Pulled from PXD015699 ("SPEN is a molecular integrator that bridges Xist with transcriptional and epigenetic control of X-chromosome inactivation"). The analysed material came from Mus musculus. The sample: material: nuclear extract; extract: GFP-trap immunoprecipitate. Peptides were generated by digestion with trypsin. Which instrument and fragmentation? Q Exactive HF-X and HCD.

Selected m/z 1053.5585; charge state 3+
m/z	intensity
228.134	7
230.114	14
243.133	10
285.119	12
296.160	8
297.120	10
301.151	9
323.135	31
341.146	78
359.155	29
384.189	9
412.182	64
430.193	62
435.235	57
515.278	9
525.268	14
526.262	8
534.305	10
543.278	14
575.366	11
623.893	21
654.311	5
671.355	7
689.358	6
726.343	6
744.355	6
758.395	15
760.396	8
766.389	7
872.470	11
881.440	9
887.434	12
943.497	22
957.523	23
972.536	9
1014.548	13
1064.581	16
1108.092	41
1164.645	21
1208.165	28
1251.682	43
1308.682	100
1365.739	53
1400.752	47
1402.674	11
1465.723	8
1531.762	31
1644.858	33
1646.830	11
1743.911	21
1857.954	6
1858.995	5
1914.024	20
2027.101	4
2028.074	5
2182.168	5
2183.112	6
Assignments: {"y3": 435.24, "y4": 534.31, "y5": 671.36, "y6": 758.40, "y7": 887.43, "y12": 1400.75, "y13": 1531.76, "y13^2": 766.39, "y14": 1644.86, "y15": 1743.91, "y15^2": 872.47, "y17": 1914.02, "y17^2": 957.52, "y18": 2027.10, "y19^2": 1064.58, "y20^2": 1108.09, "y21^2": 1164.65, "y22^2": 1208.17, "y23^2": 1251.68, "y24^2": 1308.68, "b3": 359.16, "b4": 430.19, "b5": 543.28, "b7": 744.36, "b3-H2O": 341.15, "b4-H2O": 412.18, "b5-H2O": 525.27, "b7-H2O": 726.34, "internal-IN": 228.13, "internal-TQ": 230.11, "internal-TQA": 301.15}
Possible identities:
* ETQAINSSLSTLGLVIMALSNKESHVPYR (99%)
Modified residues: none
Chemical formula: C137H228N38O45S
Error: +3.0 ppm
Matched intensity: 73%
Bond coverage: 19 of 28
Measured neutral mass: 3157.654 Da
Order taken from the database: E1-Q3, G13-L14, A18-K22, P27-R29